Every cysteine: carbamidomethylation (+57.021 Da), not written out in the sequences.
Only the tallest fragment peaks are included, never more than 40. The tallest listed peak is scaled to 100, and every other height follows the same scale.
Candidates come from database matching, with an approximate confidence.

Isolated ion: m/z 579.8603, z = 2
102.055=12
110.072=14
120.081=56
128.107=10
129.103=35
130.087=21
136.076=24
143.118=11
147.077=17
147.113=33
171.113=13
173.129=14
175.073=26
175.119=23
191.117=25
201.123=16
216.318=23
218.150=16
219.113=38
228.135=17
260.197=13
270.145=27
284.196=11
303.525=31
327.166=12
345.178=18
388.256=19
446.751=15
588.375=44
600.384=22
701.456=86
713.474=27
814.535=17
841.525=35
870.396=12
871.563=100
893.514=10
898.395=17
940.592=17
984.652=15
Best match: SSLGLLSLGLAK, confident
Modified residues: none
Formula: C52H95N13O16
Theoretical neutral mass: 1157.7020 Da
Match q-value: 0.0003
Measured neutral mass: 1157.706 Da
Stretches of unproven order: S7-L8, G9-L10
Annotation:
- y1-H2O, 129.103
- y1-NH3, 130.087
- internal-LG-CO, 143.118
- a2, 147.077
- y1, 147.113
- internal-LG, 171.113
- b2, 175.073
- y2-NH3, 201.123
- y2, 218.150
- b3-H2O, 270.145
- internal-LGL, 284.196
- b4-H2O, 327.166
- b4, 345.178
- y4, 388.256
- y6, 588.375
- y7, 701.456
- y8, 814.535
- y9, 871.563
- y10, 984.652

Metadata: Origin (species): Cohnella sp. Experimental condition: strain: 56 VKM B-36720; genome: JAZDQE000000000; material: culture supernatant (secretome); extract: in-gel tryptic digest. Proteins were digested with trypsin. Tandem mass spectra were obtained on Q Exactive HF by means of HCD fragmentation.